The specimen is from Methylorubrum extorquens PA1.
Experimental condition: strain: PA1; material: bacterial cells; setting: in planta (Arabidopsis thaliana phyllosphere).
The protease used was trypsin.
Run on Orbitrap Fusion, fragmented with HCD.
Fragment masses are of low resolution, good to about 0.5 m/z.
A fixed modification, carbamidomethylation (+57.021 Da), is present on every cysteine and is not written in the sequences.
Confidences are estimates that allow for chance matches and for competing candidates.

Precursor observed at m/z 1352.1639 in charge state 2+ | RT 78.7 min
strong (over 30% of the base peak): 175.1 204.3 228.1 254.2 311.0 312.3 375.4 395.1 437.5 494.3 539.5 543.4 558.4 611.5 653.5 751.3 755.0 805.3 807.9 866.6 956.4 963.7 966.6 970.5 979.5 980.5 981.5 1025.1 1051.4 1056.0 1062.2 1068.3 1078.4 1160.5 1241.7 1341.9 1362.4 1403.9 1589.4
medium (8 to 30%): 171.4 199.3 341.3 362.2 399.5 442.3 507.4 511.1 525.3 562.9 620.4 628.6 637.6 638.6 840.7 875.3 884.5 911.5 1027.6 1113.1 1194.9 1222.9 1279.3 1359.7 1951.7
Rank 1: VVVGSTLPSSGVTYYDVPNDYN(deam)VTR
Conf.: 85%
Other candidates: nothing close
Mods: deamidation on N22 | Mass error: +2.1 ppm | Share of listed intensity explained: 25% | Bond coverage: 9 of 24 | Source protein: DUF1236 domain-containing protein (BK022_06895, A0A1S1P7H2) | Location: 88-112 | Residues the ladder does not order: V3-S5, L7-S9, S10-D16, P18-D20, Y21-N22, V23-T24
Ion assignments: {"175.1": "y1 +R", "375.4": "y3 +VT", "653.5": "y5 +YN(deam)", "979.5": "y8 +PND", "1078.4": "y9 +V", "199.3": "b2 +VV", "442.3": "b5 +VGS", "543.4": "b6 +T", "840.7": "b9 +LPS", "525.3": "b6-H2O", "638.6": "b7-H2O", "966.6": "b11-H2O", "171.4": "a2", "628.6": "a7", "980.5": "y8 13C"}